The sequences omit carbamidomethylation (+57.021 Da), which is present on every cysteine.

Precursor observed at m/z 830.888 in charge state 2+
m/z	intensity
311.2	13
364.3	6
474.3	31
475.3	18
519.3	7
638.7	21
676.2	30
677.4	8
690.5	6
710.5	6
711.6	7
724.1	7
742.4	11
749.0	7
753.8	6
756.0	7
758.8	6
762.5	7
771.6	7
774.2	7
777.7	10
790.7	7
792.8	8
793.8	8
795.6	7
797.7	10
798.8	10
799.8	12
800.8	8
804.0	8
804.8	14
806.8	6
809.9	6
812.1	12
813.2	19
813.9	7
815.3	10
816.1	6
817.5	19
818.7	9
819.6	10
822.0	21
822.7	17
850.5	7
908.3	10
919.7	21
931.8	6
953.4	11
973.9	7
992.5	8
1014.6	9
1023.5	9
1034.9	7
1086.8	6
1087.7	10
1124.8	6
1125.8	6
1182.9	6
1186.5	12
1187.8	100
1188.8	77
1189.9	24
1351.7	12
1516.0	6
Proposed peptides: {"M[+15.9949]YYPGNPLATQFDK": "90%"}
Matched intensity: 40%; Bonds covered: 5 of 13; Taxon: Selaginella moellendorffii; Residues the ladder does not order: M1-Y2, P4-N6, P7-A9, Q11-K14
Identified fragments: b2 (311.2) | b3 (474.3) | y4-H2O (519.3) | y12++ (676.2) | b6 (742.4) | prec-H2O++ (822.0) | y8 (919.7) | b9 (1023.5) | b10 (1124.8) | y11 (1187.8) | y11 M+1 (1188.8)

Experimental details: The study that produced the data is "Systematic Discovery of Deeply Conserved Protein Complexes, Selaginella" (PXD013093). Sample: Selaginella moellendorffii. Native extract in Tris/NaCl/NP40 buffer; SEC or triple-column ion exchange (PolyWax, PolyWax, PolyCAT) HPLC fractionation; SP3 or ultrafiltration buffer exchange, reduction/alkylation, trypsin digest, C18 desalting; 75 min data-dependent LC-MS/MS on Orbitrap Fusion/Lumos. Sample details: run type: fraction series; material: green tissue; extract: native protein extract, size exclusion chromatography; fraction: SEC fraction 33. Cleavage enzyme: trypsin. Data acquired on Orbitrap Fusion Lumos. The fragment scans are low resolution (about ±0.5 m/z).